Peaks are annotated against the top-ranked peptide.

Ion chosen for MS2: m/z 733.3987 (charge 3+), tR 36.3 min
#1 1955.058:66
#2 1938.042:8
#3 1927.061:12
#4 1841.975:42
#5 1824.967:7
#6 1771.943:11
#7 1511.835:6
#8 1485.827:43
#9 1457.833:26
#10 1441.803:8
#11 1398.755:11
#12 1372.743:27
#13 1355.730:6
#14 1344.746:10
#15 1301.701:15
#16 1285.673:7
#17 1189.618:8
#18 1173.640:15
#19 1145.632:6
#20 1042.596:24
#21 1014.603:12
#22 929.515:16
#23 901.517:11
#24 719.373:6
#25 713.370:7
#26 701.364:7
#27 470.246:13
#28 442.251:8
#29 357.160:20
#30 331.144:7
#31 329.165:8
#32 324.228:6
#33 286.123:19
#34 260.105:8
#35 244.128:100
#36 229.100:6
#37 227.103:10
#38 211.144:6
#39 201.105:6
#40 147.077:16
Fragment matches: 147.077 y1+ +Q | 244.128 y2+ +P | 713.370 y7+ | 719.373 b6+ | 929.515 b8+ +PL | 1042.596 b9+ +L | 1173.640 b10+ +M | 1301.701 b11+ +Q | 1372.743 b12+ +A | 1485.827 b13+ +L | 1841.975 b17+ | 1955.058 b18+ +L | 227.103 y2-NH3+ | 701.364 b6-H2O+ | 1824.967 b17-NH3+ | 1938.042 b18-NH3+ | 901.517 a8+ | 1014.603 a9+ | 1145.632 a10+ | 1344.746 a12+ | 1457.833 a13+ | 1927.061 a18+ | 201.105 int(PM-CO) | 211.144 int(PL) | 229.100 int(PM) | 260.105 int(MQ) | 286.123 int(PMG) | 324.228 int(PLL) | 331.144 int(MQA) | 357.160 int(PMGA) | 470.246 int(PMGAL)
Suggested sequence: KMRMATPLLMQALPMGALPQ [confident, 99%]
Mods: none
Monoisotopic mass: 2197.1608 Da
Error: +6.1 ppm
Bond coverage: 10 of 19
Source protein: HLA class II histocompatibility antigen gamma chain (CD74, P04233)
Location: 106-125
Taxon: Homo sapiens
Precursor neutral mass: 2197.174 Da
Residues the ladder does not order: K1-T6, P7-L8, P14-A17

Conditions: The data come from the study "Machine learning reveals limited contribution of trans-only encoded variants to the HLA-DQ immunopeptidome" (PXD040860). The material is from Homo sapiens. HLA-DQ affinity purification with SPVL3 antibody from cell pellets, acid elution, offline C18 RP-HPLC fractionation at pH 2 (2-min fractions), with iRT peptides added; nanoLC C18 gradient, TripleTOF 5600, positive mode IDA with CID. Conditions of this sample: run type: fraction series; strain: IHW09023; material: HLA-homozygous B lymphoblastoid cells; medium: RPMI with 15% fetal bovine serum and sodium pyruvate; extract: HLA-DQ-bound peptides (SPVL3 antibody affinity eluate); fraction: RP-HPLC fraction 26. Undigested sample; no protease applied. Mass spectrometer used: TripleTOF 5600.